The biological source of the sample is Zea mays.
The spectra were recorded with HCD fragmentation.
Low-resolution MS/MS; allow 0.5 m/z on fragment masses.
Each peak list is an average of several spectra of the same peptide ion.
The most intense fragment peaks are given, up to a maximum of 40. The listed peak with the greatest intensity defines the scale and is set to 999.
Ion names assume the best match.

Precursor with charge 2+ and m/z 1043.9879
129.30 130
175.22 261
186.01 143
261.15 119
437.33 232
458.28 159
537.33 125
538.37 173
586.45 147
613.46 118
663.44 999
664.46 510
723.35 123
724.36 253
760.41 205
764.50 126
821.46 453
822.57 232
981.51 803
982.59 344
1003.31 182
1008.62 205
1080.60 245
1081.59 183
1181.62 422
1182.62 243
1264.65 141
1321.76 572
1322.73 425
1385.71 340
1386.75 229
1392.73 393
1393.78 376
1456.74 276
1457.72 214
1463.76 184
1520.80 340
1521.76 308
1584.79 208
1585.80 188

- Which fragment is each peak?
  175.22 [y1]; 437.33 [y3]; 663.44 [y5]; 764.50 [y6]; 821.46 [y7]; 981.51 [y8]; 1080.60 [y9]; 1181.62 [y10]; 1385.71 [y12]; 1456.74 [y13]; 1584.79 [y15]; 613.46 [b7-H2O]; 664.46 [y5 isotope]; 822.57 [y7 isotope]; 982.59 [y8 isotope]; 1081.59 [y9 isotope]; 1182.62 [y10 isotope]; 1386.75 [y12 isotope]; 1457.72 [y13 isotope]; 1585.80 [y15 isotope]

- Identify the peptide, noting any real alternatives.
  * FGIGQGAAGM(ox)TVC(cam)GTPEYVR, 99%

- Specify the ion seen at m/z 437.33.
  m/z 437.33 is y3: the last 3 residues (YVR), charge 1+.

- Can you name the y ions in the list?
  y1, y3, y5, y6, y7, y8, y9, y10, y12, y13 and y15.

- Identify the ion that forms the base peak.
  mz=663.44; ion=y5; description=the last 5 residues (PEYVR), charge 1+